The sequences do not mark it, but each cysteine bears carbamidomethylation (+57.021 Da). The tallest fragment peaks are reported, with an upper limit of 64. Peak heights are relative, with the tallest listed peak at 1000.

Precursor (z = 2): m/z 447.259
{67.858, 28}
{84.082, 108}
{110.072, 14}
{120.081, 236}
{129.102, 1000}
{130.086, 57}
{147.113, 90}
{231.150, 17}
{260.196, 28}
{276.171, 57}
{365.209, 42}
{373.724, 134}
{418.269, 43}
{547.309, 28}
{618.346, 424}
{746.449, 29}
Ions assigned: y1 (147.113), y2 (260.196), y4 (418.269), y5 (547.309), y6 (618.346), y7 (746.449), y7++ (373.724), b2 (276.171), y1-H2O (129.102), y1-NH3 (130.086), y7-NH3++ (365.209), imm K-NH3 (84.082), imm F (120.081)
Top candidate: FKAEASLK, 99%
Mods: none | Theoretical neutral mass: 892.5018 Da | Intensity explained: 97% | Bond coverage: 6 of 7 | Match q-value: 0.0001 | Protein match: Elongation factor Ts (tsf, Q88MH9)

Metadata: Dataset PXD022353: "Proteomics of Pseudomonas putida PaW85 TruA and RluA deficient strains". The sample analysed here came from Pseudomonas putida KT2440. Recorded for this sample: strain: PaW85 (KT2440 isogenic); material: whole cells; genotype: truA deletion; medium: M9 glucose + casamino acids; time: mid-log phase. The sample was digested using trypsin. Analysis was carried out on LTQ Orbitrap XL.